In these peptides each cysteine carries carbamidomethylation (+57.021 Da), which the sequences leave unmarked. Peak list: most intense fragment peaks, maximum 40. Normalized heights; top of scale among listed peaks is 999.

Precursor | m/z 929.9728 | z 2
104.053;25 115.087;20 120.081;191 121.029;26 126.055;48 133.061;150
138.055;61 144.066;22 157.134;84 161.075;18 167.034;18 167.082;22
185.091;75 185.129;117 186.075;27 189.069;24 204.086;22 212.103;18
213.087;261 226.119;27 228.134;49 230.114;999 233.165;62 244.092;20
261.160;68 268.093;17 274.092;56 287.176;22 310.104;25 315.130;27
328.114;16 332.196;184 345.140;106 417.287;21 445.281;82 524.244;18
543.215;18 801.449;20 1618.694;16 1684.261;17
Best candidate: AIFILNEANNLGMLDPN, fairly confident, 90%
Mods: none; Chemical formula: C82H131N21O26S; Calculated mass: 1857.9295 Da; Error: +0.8 ppm; Explained intensity: 82%; Measured neutral mass: 1857.931 Da; Peptide ends: one end was not made by the enzyme
Assigned peaks:
| m/z | ion |
|---|---|
| 104.05 | immonium M |
| 120.08 | immonium F |
| 133.06 | y1 |
| 157.13 | a2 |
| 161.08 | int GM-CO |
| 185.13 | b2 |
| 189.07 | int GM |
| 212.10 | y2-H2O |
| 213.09 | y2-NH3 |
| 228.13 | int LN |
| 230.11 | y2 |
| 233.17 | int IF-CO |
| 244.09 | int NE |
| 261.16 | int IF |
| 315.13 | int NEA |
| 328.11 | y3-NH3 |
| 332.20 | b3 |
| 345.14 | y3 |
| 417.29 | a4 |
| 445.28 | b4 |
| 801.45 | b7 |

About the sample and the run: The sample was digested using trypsin. Instrument: Q Exactive (fragmentation by HCD).